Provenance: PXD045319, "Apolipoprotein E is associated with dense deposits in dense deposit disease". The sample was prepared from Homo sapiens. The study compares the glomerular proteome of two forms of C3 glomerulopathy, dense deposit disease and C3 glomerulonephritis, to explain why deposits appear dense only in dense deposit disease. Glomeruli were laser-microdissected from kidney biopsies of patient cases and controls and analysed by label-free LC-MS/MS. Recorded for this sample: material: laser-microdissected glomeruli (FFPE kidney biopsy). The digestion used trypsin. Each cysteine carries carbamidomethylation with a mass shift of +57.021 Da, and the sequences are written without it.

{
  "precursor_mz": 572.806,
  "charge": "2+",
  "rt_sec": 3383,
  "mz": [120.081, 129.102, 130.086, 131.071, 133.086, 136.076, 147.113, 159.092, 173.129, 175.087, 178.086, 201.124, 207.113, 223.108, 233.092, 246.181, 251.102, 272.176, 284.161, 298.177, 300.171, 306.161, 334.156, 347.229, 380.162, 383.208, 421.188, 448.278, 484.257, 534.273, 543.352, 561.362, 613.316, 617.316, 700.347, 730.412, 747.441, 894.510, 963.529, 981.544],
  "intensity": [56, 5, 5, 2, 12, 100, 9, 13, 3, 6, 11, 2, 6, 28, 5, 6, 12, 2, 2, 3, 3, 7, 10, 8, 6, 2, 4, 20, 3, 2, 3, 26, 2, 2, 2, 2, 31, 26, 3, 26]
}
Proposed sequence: YSFWLTTVK
Estimated confidence: near certain
Molecular formula: C57H81N11O14
Matched intensity: 89%
Precursor neutral mass: 1143.597 Da
Order taken from the database: none
Explained peaks: 120.081 (imm(F)) | 129.102 (y1-H2O+) | 130.086 (y1-NH3+) | 136.076 (imm(Y)) | 147.113 (y1+) | 159.092 (imm(W)) | 173.129 (int. TV-CO) | 201.124 (int. TV) | 223.108 (a2+) | 233.092 (b2-H2O+) | 246.181 (y2+) | 251.102 (b2+) | 272.176 (y5-H2O++) | 300.171 (int. WL) | 306.161 (int. FW-CO) | 334.156 (int. FW) | 347.229 (y3+) | 380.162 (b3-H2O+) | 421.188 (int. SFW) | 448.278 (y4+) | 534.273 (int. SFWL) | 543.352 (y5-H2O+) | 561.362 (y5+) | 730.412 (y6-NH3+) | 747.441 (y6+) | 894.510 (y7+) | 963.529 (y8-H2O+) | 981.544 (y8+)